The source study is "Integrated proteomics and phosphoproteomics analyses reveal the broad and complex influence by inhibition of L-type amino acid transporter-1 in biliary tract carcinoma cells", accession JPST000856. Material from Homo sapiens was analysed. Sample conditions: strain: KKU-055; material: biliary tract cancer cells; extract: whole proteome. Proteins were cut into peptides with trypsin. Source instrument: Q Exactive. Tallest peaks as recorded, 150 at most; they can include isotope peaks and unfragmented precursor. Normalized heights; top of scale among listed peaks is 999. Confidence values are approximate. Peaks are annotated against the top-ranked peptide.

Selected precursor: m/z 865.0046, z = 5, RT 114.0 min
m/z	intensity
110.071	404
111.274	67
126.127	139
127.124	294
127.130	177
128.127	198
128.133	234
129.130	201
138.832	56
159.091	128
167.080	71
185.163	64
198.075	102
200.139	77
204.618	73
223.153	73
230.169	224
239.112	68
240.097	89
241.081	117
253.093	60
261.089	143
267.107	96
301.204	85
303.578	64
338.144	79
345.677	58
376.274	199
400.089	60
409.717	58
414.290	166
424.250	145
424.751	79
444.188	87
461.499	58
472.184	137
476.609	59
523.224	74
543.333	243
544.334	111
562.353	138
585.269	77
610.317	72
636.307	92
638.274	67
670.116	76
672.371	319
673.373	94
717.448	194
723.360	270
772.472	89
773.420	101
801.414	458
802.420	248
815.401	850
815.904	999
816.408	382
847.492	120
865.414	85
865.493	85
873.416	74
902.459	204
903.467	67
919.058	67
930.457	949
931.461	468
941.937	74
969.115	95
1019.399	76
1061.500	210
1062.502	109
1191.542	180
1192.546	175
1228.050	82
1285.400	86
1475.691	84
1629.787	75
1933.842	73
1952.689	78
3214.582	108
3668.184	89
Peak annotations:
| m/z | ion |
|---|---|
| 376.274 | y1 +K(+229.16) |
| 562.353 | y2 +W |
| 847.492 | y4 +RE |
| 424.250 | y4(2+) |
| 610.317 | y7(2+) +EQD |
| 723.360 | y9(2+) +PE |
| 1629.787 | y11 +PS |
| 815.401 | y11(2+) |
| 1191.542 | y17(2+) |
| 301.204 | b1 +(+229.16)-A |
| 414.290 | b2 +L |
| 543.333 | b3 +E |
| 672.371 | b4 +E |
| 801.414 | b5 +E |
| 930.457 | b6 +E |
| 1061.500 | b7 +M |
| 773.420 | a5 |
| 902.459 | a6 |
| 239.112 | internal-EH-CO |
| 253.093 | internal-HD |
| 261.089 | internal-EM |
| 267.107 | internal-EH |
| 338.144 | internal-AEH |
| 110.071 | imm H |
| 159.091 | imm W |
| 230.169 | whole tag |
| 126.127 | tag reporter |
| 127.124 | tag reporter |
| 127.130 | tag reporter |
| 128.127 | tag reporter |
| 128.133 | tag reporter |
| 129.130 | tag reporter |
| 424.751 | y4(2+) 13C |
| 544.334 | b3 13C |
| 673.373 | b4 13C |
| 802.420 | b5 13C |
| 815.904 | y11(2+) 13C |
| 816.408 | y11(2+) 13C2 |
| 903.467 | a6 13C |
| 931.461 | b6 13C |
| 1062.502 | b7 13C |
First choice: (+229.16)-ALEEEEMEQVGQAEHLEEEHDPSPEEQDREWK(+229.16)
Posterior probability: 90%
Mods: a TMT 6/10/11-plex tag on the N-terminus and a TMT 6/10/11-plex tag on K32 | Mass error: +1.4 ppm | Explained intensity: 74% | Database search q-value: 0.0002 | Source protein: Golgi integral membrane protein 4 (GOLIM4, O00461) | Location: 342-373 | Precursor neutral mass: 4319.987 Da | Order not shown by the fragments: E8-H15, L16-D21, P22-S23, P24-E25, E26-D28, R29-E30